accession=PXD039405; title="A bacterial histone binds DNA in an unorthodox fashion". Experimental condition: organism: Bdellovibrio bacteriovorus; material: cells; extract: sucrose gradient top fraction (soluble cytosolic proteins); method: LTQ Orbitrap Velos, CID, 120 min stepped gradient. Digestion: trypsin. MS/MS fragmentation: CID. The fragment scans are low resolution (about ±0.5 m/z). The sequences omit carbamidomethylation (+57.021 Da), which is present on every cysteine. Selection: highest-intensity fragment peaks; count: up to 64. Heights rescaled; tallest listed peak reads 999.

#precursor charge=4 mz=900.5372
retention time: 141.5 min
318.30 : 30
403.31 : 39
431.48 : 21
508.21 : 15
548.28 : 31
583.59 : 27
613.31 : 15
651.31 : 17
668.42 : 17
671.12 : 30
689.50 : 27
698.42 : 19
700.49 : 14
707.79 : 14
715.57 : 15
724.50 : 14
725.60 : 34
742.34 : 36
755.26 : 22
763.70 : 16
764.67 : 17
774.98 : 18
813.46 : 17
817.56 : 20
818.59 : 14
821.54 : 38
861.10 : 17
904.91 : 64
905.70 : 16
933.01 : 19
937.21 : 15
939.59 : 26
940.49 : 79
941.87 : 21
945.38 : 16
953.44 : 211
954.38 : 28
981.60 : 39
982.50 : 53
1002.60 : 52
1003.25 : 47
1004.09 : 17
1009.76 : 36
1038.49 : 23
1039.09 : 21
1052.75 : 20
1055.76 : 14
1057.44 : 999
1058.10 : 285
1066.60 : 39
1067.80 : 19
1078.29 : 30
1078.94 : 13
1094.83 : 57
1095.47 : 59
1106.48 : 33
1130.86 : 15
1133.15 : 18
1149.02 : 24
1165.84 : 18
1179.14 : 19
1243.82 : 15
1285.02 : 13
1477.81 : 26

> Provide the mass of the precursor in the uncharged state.
From (m/z − 1.00728) × 4 we get 3598.120 Da.

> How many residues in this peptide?
Its length is 33 residues.

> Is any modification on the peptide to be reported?
Modifications to report: none.

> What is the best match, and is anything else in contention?
* FGLIPEFIGRLPAIAVLAPLDEEALLDILVRPK | very high, 99%

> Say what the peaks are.
- y6, 725.60
- y9, 1066.60
- y18++, 1002.60
- y29+++, 1057.44
- b3, 318.30
- b12++, 671.12
- y8 or y17++, 953.44
- y9 iso1, 1067.80

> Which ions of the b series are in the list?
b3 and b12.

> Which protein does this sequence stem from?
ATP-dependent Clp protease ATP-binding subunit ClpX (clpX, Q6MH12, Bdellovibrio bacteriovorus), residues 297 to 329.